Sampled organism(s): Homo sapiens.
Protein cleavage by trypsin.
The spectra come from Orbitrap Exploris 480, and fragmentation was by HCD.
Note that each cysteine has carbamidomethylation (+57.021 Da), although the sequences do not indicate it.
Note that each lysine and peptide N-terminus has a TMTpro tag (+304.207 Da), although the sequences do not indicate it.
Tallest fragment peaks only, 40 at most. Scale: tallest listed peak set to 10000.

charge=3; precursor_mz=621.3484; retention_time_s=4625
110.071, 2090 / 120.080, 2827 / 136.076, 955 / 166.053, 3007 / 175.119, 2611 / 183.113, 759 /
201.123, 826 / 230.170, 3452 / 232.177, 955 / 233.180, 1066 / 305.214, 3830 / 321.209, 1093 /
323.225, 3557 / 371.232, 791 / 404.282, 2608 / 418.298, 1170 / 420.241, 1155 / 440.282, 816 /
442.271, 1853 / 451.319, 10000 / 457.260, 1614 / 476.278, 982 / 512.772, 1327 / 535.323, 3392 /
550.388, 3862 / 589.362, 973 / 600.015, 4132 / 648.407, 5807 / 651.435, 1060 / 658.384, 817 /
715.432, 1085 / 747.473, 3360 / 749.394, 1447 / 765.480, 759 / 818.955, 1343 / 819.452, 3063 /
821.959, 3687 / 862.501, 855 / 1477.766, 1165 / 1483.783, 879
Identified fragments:
- 305.214: cleaved tag
- 404.282: b1
- 451.319: y1
- 535.323: b2
- 550.388: y2
- 648.407: b3
- 651.435: y3
- 747.473: b4
- 765.480: y4
- 862.501: b5
Likeliest peptide: VMLVN[Deamidated]SM[Oxidation]NTVK as its M+1 isotope
Confidence: fairly high
Modifications: deamidation on N5 and oxidation on M7 | Molecular formula: C68[13C]14H143N15[15N]4O24S2 | Cleavages seen: 9 of 10 | Measured neutral mass: 1861.023 Da (M+1 peak)